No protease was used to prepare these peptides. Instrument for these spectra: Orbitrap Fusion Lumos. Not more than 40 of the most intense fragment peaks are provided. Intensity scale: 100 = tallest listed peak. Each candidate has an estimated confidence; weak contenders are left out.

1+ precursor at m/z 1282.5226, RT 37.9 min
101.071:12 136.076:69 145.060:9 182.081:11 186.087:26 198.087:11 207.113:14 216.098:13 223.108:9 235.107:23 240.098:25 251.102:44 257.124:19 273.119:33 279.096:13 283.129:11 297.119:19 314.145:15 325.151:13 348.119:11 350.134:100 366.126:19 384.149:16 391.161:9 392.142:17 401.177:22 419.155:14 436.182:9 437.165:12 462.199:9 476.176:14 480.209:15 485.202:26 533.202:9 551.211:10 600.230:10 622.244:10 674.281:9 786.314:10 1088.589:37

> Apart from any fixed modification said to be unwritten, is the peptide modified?
No reportable modification.

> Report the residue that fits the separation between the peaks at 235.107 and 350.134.
The residue matching the gap of 115.027 is aspartate (D), residue mass 115.027.

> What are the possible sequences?
YADYSGQQSTY - 95%

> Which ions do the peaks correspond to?
  350.134 b3
  136.076 Imm-Y
  273.119 int. SGQ
  235.107 b2
  401.177 int. SGQQ
  480.209 y4-H2O
  314.145 int. GQQ
  207.113 a2
  437.165 int. ADYS
  101.071 Imm-Q
  182.081 y1
  283.129 y2
  600.230 b5
  436.182 int. YSGQ

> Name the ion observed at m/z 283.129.
Ion: y2. m/z: 283.129. Corresponds to the last 2 residues (TY), charge 1+.